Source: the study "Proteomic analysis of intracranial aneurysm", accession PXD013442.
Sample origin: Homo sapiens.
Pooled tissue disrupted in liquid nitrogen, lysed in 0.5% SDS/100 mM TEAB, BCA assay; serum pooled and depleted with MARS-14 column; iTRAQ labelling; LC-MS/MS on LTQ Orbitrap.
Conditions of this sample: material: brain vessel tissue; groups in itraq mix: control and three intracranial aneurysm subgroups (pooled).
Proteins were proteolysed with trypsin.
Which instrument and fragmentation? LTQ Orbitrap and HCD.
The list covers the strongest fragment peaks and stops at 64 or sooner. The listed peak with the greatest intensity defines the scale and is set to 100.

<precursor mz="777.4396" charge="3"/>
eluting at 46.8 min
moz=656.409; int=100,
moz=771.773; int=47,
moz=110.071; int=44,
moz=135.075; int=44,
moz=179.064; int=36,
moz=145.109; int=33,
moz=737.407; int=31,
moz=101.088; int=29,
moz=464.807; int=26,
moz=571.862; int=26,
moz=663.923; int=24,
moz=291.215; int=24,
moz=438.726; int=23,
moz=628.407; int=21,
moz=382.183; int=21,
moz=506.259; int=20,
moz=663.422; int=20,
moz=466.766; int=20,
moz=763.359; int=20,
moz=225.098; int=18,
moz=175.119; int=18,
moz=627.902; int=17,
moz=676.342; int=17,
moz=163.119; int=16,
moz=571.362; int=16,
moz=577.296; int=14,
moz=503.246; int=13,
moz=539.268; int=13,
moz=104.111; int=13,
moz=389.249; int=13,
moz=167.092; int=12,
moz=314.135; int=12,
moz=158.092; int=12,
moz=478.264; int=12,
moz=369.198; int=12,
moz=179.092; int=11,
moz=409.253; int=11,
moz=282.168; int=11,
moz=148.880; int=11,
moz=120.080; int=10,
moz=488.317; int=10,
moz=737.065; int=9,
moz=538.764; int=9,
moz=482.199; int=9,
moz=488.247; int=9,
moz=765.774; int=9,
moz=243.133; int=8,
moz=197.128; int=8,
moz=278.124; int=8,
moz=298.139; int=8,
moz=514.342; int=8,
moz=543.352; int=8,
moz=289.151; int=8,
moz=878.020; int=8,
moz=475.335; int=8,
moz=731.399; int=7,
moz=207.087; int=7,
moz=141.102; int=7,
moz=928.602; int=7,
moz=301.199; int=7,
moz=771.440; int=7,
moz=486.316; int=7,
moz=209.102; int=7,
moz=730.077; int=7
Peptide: [iTRAQ4plex]-HSHAGELEALGGVK[iTRAQ4plex]PAVLTR (very high)
Modified residues: an iTRAQ 4-plex tag on the N-terminus and an iTRAQ 4-plex tag on K14; Formula: C97[13C]6H172N30[15N]2O29; Explained intensity: 59%; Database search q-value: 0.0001; Taxon: Homo sapiens; Order not shown by the fragments: G5-E6, P15-A16, L18-T19
Peak annotations: 110.071 (imm H), 145.109 (intact tag), 158.092 (y1-NH3+), 175.119 (y1+), 207.087 (int SH-H2O), 209.102 (int HA), 225.098 (int SH), 243.133 (int EL), 282.168 (b1+), 289.151 (b4++), 369.198 (b2+), 382.183 (b6++), 389.249 (y3+), 438.726 (b7++), 464.807 (y7++), 478.264 (a3+), 486.316 (int GGVK[iTRAQ4plex]), 488.247 (b3-H2O+), 488.317 (y4+), 503.246 (b8++), 506.259 (b3+), 514.342 (y8++), 538.764 (b9++), 571.362 (y10++), 577.296 (b4+), 627.902 (y11++), 628.407 (y11++ isotope), 656.409 (y6+), 663.422 (y12++), 663.923 (y12++ isotope), 763.359 (b6+), 771.440 (precursor-H2O+++), 771.773 (precursor-NH3+++), 928.602 (y7+)